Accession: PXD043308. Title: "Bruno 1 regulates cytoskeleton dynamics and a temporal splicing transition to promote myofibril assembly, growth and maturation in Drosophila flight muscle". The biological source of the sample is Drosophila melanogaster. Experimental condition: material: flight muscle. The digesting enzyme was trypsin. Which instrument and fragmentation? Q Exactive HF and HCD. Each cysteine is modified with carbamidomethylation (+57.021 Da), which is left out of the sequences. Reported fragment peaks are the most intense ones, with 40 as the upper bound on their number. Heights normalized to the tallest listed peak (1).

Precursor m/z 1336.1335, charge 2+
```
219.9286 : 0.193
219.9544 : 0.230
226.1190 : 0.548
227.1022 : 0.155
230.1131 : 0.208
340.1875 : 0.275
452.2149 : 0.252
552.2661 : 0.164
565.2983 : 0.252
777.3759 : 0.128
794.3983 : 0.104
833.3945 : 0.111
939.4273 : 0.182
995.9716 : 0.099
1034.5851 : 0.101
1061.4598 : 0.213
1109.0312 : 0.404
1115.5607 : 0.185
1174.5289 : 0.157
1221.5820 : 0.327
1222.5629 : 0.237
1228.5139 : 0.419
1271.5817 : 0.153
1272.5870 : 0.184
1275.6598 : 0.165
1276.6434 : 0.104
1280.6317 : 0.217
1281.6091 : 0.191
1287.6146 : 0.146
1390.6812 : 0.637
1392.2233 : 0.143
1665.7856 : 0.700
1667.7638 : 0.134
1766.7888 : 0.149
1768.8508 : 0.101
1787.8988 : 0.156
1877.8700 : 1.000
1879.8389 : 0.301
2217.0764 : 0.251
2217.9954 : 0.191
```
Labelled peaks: y16 = 1877.8700 | y14 = 1665.7856 | internal-QP = 226.1190 | y19++ = 1109.0312 | y21++ = 1221.5820 | internal-PEI = 340.1875 | internal-PQPE = 452.2149 | internal-PQPEI = 565.2983 | y19 = 2217.0764 | y8 = 1061.4598 | b2 = 230.1131 | y16++ = 939.4273 | internal-PEIPD = 552.2661 | y9 = 1174.5289 | internal-PE = 227.1022 | y10 = 1287.6146 | b7-NH3 = 777.3759 | y14++ = 833.3945 | b7 = 794.3983 | y17++ = 995.9716
Peptide candidates:
- TQPQPEIPDGPSHLLSANYYCQR, 0.90
Theoretical neutral mass: 2670.2496 Da
Mass error: +1.0 ppm
Neutral mass: 2670.252 Da